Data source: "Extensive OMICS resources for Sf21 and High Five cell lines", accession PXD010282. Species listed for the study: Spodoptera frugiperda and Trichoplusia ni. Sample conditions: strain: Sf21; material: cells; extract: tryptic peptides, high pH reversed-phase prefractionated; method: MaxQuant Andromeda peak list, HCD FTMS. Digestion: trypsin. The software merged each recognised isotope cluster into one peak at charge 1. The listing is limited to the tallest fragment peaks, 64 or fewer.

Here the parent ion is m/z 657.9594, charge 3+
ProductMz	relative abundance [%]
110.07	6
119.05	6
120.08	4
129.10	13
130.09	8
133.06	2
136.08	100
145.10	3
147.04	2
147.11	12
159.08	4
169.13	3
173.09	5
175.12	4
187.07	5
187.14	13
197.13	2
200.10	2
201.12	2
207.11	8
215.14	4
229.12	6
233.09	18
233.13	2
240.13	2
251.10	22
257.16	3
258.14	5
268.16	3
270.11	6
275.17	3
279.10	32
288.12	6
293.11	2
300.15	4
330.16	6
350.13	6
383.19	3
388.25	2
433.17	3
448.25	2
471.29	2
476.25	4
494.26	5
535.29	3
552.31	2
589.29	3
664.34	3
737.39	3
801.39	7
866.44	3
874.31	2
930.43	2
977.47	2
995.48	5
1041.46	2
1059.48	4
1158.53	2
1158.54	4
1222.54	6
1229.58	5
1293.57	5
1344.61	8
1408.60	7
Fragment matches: H immonium 110.07; y1-H2O 129.10; y1-NH3 130.09; Y immonium 136.08; int(AT-CO) 145.10; y1 147.11; int(DA-CO) 159.08; int(AT) 173.09; int(DA) 187.07; int(TI-CO) 187.14; int(TI-H2O) 197.13; int(ID-CO) 201.12; int(TI) 215.14; int(ID) 229.12; a2 251.10; y2-H2O 257.16; y2-NH3 258.14; int(DAT-H2O) 270.11; y2 275.17; b2 279.10; int(DAT) 288.12; int(YE) 293.11; int(IDA) 300.15; int(TID) 330.16; b3 350.13; y3 388.25; b4-H2O 433.17; y4-CH4SO 471.29; y4 535.29; y5 664.34; y6-CH4SO 737.39; y6 801.39; y7-CH4SO 866.44; y7 930.43; y8-CH4SO 995.48; y8-H2O 1041.46; y8 1059.48; y9-CH4SO 1158.54; y9 1222.54; y10-CH4SO 1229.58; y10 1293.57; y11-CH4SO 1344.61; y11 1408.60
Candidate: YDATIDAYEEHEM(+15.99)LQK
Reliability: near certain, 99%
Modified residues: oxidation on M13
Molecular formula: C85H126N20O32S
Monoisotopic mass: 1970.8568 Da
Precursor mass error: -0.2 ppm
Share of listed intensity explained: 82%
Backbone bonds with an ion: 13 of 15
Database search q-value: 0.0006
Observed mass: 1970.856 Da
Order not fixed by the main ion series: Y1-D2, T4-I5